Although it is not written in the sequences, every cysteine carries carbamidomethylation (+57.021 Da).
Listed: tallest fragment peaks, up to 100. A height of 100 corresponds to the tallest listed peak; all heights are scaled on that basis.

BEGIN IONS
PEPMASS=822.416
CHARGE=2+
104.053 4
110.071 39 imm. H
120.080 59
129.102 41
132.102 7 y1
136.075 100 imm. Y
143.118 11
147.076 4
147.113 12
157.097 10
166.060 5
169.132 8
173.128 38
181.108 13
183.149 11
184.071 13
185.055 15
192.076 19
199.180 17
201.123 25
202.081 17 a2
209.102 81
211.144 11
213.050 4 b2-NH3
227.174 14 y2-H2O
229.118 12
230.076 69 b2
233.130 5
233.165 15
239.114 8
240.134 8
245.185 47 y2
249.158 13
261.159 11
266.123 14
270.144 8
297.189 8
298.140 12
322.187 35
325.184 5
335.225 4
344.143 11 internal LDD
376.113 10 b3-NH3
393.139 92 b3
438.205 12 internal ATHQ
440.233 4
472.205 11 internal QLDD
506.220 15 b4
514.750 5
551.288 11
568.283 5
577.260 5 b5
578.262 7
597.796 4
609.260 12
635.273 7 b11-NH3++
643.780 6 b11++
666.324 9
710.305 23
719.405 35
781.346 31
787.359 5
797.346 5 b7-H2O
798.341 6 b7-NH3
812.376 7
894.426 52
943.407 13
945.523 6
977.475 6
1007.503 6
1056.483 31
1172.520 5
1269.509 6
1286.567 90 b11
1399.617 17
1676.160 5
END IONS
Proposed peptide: NDYLATHQLDDLII (confidence 0.99)
Modifications: none
Chemical formula: C73H114N18O25
Share of listed intensity explained: 40%
Backbone bonds with an ion: 7 of 13
Residues whose order the peaks leave open: N1-D2, T6-D11

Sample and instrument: The protease here was trypsin. Acquisition was done on Q Exactive. The peak lists were processed by MaxQuant, which moves fragments of known charge to their 1+ m/z.